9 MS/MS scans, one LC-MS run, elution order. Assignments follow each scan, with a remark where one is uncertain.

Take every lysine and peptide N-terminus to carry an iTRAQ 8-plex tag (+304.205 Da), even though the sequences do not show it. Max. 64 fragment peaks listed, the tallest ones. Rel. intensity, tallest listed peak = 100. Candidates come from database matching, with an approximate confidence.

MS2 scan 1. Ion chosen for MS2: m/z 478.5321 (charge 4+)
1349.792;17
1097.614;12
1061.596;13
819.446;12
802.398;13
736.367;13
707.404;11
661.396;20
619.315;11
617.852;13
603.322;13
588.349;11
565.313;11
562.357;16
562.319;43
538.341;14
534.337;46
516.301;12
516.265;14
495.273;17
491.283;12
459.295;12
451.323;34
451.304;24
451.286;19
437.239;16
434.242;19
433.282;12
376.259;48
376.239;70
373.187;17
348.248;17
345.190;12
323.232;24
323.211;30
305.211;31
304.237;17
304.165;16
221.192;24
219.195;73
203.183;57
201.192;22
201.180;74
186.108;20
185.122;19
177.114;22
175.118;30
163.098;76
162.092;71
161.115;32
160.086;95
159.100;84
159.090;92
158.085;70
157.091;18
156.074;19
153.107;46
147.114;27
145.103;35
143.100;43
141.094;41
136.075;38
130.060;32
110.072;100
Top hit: none found

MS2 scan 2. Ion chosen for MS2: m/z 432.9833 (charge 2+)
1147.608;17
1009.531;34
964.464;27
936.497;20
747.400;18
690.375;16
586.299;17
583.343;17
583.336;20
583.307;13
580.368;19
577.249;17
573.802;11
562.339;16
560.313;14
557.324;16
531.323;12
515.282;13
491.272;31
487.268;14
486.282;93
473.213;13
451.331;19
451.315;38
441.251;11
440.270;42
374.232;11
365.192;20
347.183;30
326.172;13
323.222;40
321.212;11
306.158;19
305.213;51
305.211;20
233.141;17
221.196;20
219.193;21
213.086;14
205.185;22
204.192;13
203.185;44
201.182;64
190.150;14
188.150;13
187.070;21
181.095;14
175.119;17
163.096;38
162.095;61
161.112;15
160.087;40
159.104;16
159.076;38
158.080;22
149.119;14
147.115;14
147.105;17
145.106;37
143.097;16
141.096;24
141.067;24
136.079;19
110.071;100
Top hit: no confident match

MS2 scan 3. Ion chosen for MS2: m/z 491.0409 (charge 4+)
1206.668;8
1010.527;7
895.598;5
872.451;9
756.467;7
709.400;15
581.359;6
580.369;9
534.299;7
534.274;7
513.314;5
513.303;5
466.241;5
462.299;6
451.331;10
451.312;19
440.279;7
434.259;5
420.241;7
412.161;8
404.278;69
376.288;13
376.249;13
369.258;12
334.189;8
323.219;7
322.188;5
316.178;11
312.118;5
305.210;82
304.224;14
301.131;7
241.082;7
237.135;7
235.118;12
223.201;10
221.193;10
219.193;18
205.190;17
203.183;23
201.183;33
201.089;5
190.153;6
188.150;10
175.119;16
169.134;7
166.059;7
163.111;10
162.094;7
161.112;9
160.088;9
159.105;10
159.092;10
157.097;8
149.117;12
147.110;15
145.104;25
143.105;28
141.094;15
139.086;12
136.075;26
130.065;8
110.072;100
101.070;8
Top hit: no confident match

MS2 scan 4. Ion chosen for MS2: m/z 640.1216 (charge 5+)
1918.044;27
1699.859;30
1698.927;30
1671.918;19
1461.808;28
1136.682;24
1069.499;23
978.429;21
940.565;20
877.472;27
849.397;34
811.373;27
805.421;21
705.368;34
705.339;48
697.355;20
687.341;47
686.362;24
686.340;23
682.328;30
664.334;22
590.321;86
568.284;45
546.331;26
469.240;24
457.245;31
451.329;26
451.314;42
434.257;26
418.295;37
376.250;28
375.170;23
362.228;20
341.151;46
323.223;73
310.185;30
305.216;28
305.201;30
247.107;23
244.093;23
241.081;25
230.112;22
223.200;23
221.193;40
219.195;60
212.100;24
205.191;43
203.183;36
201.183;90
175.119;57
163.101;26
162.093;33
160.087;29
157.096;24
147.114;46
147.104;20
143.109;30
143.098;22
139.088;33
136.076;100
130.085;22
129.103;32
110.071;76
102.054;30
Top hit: no peptide assigned

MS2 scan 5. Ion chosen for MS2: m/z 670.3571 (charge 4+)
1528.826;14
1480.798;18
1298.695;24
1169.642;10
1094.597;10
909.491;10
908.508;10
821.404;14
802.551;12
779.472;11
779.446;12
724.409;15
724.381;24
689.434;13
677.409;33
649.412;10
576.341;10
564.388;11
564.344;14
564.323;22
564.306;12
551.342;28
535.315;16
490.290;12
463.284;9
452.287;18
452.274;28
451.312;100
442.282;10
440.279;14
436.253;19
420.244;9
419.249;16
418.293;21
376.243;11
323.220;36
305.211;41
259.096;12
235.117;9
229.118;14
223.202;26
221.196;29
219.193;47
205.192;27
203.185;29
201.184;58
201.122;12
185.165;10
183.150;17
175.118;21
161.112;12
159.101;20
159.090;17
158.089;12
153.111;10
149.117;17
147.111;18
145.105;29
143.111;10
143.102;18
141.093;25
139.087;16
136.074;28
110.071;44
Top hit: not identified

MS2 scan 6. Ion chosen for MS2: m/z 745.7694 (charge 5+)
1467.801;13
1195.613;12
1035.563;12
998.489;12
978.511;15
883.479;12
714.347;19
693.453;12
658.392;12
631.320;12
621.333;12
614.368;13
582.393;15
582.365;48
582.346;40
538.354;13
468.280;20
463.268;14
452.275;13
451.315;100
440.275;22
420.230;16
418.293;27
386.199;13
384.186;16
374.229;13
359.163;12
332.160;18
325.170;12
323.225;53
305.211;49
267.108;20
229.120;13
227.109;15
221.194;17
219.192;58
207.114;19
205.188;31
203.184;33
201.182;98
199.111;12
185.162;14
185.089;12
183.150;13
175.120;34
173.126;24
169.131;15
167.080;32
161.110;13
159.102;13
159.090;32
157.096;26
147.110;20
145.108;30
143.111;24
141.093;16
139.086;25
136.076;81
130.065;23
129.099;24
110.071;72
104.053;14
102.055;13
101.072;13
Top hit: not identified

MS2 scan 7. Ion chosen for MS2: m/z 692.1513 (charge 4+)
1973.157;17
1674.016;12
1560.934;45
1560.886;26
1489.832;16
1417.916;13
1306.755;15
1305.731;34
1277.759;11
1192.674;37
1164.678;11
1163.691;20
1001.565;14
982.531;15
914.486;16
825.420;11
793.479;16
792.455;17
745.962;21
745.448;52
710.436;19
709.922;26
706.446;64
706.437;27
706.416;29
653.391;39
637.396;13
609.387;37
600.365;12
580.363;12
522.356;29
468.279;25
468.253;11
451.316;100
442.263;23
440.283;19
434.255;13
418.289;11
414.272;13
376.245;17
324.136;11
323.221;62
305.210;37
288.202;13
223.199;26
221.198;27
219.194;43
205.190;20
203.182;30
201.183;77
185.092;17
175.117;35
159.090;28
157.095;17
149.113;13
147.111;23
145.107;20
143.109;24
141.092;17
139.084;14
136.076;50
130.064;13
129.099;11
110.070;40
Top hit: no reliable match

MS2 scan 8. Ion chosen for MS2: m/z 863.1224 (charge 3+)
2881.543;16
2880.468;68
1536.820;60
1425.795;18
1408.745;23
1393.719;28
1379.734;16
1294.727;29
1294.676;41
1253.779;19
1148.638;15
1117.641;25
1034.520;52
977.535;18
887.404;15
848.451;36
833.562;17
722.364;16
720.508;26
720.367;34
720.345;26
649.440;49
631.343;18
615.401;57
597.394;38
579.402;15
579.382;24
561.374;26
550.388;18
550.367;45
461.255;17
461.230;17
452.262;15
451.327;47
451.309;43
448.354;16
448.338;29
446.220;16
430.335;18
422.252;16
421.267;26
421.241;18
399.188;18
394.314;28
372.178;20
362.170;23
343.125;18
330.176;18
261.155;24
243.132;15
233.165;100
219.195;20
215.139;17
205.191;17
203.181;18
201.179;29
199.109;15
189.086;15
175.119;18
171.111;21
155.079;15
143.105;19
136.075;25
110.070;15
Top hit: none found

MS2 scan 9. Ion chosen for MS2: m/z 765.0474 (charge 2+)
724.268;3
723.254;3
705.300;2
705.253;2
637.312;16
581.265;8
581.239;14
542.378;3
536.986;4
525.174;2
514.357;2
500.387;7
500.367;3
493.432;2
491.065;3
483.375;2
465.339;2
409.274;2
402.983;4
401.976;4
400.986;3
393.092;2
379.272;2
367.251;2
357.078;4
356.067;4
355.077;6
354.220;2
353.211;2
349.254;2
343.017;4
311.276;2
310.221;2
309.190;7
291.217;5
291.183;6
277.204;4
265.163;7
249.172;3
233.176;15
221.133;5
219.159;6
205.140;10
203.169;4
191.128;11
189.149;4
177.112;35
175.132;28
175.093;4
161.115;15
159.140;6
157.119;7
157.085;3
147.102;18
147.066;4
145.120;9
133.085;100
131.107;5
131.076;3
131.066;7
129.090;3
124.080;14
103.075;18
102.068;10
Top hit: unassigned

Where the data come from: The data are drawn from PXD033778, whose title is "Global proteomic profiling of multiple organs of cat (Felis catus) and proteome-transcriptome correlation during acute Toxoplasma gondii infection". Sample origin: Felis catus. Recorded for this sample: time: 7 days post-infection. Enzymatic digestion was performed using trypsin. Analysis was carried out on TripleTOF 5600.